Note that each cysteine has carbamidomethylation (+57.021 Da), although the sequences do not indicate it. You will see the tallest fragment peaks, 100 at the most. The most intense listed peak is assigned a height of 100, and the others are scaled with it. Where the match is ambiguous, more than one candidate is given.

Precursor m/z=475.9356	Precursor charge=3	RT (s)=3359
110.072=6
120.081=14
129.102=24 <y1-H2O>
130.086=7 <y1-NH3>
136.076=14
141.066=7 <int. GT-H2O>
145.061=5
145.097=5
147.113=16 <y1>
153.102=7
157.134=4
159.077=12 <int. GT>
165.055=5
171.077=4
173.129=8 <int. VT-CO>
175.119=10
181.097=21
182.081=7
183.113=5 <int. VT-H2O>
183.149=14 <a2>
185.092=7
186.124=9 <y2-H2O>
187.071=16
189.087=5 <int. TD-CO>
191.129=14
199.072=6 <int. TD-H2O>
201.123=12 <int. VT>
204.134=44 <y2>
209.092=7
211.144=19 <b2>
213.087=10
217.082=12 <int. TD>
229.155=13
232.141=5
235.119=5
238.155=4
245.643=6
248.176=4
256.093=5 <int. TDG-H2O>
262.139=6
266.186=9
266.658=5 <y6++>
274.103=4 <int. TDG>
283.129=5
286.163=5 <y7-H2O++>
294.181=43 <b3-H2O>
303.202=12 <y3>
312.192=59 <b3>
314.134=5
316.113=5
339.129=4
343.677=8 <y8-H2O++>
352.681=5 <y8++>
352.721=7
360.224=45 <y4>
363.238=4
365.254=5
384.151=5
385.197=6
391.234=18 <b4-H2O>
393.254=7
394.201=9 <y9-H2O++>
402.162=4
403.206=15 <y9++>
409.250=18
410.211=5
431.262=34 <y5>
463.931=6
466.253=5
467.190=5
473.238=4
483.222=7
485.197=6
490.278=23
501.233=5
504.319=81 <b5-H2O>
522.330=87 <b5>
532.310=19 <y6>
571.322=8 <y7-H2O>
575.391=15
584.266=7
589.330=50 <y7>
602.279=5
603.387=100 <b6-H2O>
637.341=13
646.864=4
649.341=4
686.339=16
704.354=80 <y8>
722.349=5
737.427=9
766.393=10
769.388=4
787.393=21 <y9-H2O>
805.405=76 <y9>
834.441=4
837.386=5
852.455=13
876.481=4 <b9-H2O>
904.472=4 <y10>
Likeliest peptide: PLTPLVTDGTAGVGK
Match confidence: 99%
Formula: C63H108N16O21; Precursor error: -1.8 ppm; Share of listed intensity explained: 68%; Bond coverage: 12 of 14; Order not shown by the fragments: P1-L2, P4-L5

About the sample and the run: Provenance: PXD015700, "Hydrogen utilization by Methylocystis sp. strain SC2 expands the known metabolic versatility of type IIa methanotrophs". The sample under study is from Methylocystis hydrogenophila. Sample conditions: strain: SC2; material: cells. The proteins were cleaved with trypsin. Note that the instrument was Q Exactive.